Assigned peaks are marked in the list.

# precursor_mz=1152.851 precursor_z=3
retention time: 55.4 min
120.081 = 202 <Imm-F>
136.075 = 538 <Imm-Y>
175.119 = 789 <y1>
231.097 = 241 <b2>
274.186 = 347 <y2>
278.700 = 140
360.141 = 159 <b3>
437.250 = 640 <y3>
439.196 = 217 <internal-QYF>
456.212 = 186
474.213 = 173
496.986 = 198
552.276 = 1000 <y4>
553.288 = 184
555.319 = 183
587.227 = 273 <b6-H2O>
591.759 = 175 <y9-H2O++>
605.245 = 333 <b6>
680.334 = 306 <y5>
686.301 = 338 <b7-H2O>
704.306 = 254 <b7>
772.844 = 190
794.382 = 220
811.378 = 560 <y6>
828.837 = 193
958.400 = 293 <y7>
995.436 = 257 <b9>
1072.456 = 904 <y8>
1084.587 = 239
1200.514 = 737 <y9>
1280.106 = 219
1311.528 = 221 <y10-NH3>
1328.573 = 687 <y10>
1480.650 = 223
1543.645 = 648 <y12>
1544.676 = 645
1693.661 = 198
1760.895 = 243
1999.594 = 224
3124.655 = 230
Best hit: TEESSAVQYFQFYGYLSQQQNM[+15.9949]MQDYVR - probable
Chemical formula: C152H218N38O51S2
Taxon: Homo sapiens
Precursor neutral mass: 3455.531 Da
Order not fixed by the main ion series: T1-E2, S4-A6, Q8-Y9, F10-L16, S17-Q18

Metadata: The sample was taken from Homo sapiens. For digestion, trypsin was used. Fragmentation was done with HCD.